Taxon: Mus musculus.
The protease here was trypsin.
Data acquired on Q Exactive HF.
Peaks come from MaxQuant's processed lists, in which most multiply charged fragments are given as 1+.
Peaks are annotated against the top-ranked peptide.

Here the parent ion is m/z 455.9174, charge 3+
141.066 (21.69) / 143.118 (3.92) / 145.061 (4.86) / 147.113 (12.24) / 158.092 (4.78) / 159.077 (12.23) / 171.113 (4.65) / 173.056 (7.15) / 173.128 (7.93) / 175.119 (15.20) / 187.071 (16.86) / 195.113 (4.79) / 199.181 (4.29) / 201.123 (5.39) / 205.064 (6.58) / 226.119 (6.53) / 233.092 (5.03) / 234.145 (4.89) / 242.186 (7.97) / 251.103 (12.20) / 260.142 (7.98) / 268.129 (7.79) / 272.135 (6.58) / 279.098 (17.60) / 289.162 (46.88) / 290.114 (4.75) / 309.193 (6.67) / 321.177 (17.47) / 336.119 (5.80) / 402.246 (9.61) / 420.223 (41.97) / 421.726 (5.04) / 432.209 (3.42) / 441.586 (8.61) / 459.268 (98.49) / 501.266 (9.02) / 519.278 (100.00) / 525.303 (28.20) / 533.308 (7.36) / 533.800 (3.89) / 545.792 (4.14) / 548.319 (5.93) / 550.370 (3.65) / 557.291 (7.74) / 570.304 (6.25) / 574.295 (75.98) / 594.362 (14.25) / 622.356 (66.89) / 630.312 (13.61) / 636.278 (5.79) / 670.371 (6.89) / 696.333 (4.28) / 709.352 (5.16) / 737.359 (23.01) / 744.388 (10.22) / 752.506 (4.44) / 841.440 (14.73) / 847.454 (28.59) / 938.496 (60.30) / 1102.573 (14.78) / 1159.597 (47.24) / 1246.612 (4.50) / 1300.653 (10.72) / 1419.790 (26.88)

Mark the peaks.
147.113 -> y1; 234.145 -> y2; 321.177 -> y3; 519.278 -> y5; 260.142 -> y5^2; 744.388 -> y7; 841.440 -> y8; 938.496 -> y9; 533.800 -> y10^2; 187.071 -> b2; 525.303 -> b5; 622.356 -> b6; 501.266 -> y5-H2O; 630.312 -> y6-NH3; 159.077 -> a2; 594.362 -> a6; 420.223 -> int. PPPQ

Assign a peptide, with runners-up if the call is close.
ADLKPPPQPTSSK (confidence 99%)